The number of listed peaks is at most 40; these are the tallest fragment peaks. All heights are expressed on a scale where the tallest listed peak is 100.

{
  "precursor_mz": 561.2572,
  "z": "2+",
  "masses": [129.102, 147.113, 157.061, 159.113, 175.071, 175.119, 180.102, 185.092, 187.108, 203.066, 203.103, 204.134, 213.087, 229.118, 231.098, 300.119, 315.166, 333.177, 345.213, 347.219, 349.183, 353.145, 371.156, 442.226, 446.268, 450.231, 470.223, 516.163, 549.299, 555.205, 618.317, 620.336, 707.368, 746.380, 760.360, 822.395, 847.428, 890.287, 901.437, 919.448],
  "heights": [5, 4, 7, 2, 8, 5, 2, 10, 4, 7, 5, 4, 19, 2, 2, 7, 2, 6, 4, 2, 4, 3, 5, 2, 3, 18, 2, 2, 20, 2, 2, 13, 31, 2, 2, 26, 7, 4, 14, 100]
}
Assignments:
175.071: a2
175.119: y1
185.092: internal DP-CO
203.066: b2
213.087: internal DP
300.119: b3
349.183: y3
371.156: internal PDSA
450.231: y4
470.223: internal PDSAV
549.299: y5
555.205: b6-H2O
620.336: y6
707.368: y7
822.395: y8
901.437: y9-H2O
919.448: y9
Top hit: SDPDSAVTSSR
P(correct): 0.99
Mods: none
Elemental formula: C43H72N14O21
Monoisotopic mass: 1120.4996 Da
Precursor mass error: +0.2 ppm
Share of listed intensity explained: 79%
Bonds covered: 8 of 10
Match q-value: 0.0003

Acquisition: Taxon: Nicotiana benthamiana. Sample details: material: leaf nuclear fractions and isolated Cajal bodies; extract: fluorescence-activated sorted nuclei and particles, crosslink reversed; method: label-free, Orbitrap Exploris 480, top20 HCD; pooled peak list. Protease: trypsin. Note that fragments of known charge are reported as if singly charged.